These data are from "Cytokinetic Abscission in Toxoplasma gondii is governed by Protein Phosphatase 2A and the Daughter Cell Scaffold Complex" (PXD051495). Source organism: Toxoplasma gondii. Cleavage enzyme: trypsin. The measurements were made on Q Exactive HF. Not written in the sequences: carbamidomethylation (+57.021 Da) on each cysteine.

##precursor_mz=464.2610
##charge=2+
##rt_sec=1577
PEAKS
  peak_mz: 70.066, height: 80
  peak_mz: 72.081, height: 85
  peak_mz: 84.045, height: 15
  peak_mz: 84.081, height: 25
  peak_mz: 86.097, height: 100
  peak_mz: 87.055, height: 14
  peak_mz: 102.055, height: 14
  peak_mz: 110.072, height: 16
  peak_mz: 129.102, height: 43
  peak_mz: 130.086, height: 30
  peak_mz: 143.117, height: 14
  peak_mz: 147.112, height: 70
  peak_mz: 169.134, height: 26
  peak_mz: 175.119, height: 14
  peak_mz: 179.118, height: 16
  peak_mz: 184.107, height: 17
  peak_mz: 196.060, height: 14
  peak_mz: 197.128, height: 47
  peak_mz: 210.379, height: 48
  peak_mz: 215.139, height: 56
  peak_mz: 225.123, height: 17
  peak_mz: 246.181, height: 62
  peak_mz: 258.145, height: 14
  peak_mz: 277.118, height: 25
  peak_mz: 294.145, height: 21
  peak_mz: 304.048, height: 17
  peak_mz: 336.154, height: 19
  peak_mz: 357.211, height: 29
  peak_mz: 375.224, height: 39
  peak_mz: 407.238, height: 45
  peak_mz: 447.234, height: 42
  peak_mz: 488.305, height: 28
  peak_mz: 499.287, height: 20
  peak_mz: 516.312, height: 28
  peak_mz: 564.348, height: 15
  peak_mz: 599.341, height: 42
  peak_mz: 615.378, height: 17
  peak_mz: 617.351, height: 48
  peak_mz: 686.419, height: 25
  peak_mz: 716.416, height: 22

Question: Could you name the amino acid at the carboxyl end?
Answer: The residue is lysine (K).

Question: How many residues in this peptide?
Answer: The peptide is 8 residues long.

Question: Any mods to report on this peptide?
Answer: The answer is no.

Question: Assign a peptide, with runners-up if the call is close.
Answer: {"NPVEIEVK": "near certain, 99%"}

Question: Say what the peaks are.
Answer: y1 147.112, y2 246.181, y3 375.224, y4 488.305, y5 617.351, y6 716.416, y7^2 407.238, y1-H2O 129.102, y1-NH3 130.086, y3-H2O 357.211, y5-H2O 599.341, b3-NH3 294.145, a1 87.055, a2 184.107, int PV-CO 169.134, int PV 197.128, imm(P) 70.066, imm(V) 72.081, imm(E-H2O) 84.045, imm(K-NH3) 84.081, imm(L/I) 86.097, imm(E) 102.055

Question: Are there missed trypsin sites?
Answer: Zero missed sites.